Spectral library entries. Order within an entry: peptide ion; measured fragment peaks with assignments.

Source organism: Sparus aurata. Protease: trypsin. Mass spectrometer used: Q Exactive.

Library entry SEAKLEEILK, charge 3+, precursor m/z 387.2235
84.045	9	imm E-H2O
84.081	38	imm K-NH3
86.097	93	imm L/I
87.056	6	?
101.071	10	?
102.055	12	imm E
104.053	6	?
110.071	7	?
120.081	9	?
126.055	16	?
129.102	100	y(1)-H2O
130.086	23	y(1)-NH3
136.075	12	?
143.117	83	?
147.112	40	y(1)
154.049	16	?
171.076	16	?
171.112	14	?
175.118	7	?
189.086	41	a(2)
200.138	11	?
217.081	13	b(2)
243.133	7	?
244.092	6	?
260.196	24	y(2)
343.160	10	?
359.264	5	?
372.175	12	internal-LEE
436.775	8	y(7)++
472.293	8	y(8)++
474.290	9	?
485.259	5	internal-LEEI
502.322	5	y(4)
527.809	7	y(9)-H2O++
532.326	5	?
584.338	6	?
585.321	14	?
602.348	23	?
631.363	9	y(5)
744.447	23	y(6)
Match confidence: near certain